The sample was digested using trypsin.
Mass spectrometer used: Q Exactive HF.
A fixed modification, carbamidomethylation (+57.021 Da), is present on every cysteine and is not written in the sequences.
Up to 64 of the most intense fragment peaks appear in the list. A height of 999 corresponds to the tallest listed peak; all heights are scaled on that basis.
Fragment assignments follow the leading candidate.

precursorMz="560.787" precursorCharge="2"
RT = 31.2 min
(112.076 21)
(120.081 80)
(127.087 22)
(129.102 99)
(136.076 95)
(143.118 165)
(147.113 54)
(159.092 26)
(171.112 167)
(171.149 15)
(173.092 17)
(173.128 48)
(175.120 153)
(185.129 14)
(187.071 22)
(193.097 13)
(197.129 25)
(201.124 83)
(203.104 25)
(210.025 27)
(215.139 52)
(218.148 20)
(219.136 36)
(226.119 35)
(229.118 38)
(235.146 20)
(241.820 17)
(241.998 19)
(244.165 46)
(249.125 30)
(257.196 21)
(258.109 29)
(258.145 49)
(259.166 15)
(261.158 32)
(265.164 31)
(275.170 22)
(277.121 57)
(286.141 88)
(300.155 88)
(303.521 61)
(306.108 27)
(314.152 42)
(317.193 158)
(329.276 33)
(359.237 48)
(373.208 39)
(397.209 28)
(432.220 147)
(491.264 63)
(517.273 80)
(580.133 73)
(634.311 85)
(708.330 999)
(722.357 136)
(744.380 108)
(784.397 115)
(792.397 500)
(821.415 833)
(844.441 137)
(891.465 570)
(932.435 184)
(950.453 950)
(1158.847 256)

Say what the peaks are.
175.120 y1; 317.193 y3; 432.220 y4; 708.330 y6; 821.415 y7; 950.453 y8; 171.112 b2; 300.155 b3; 143.118 a2; 187.071 int DA; 201.124 int VE-CO; 229.118 int VE; 249.125 int FE-CO; 258.109 int DAA; 261.158 int LF; 277.121 int FE; 120.081 imm. F

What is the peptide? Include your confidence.
  AVELFEDAAR (confidence 99%)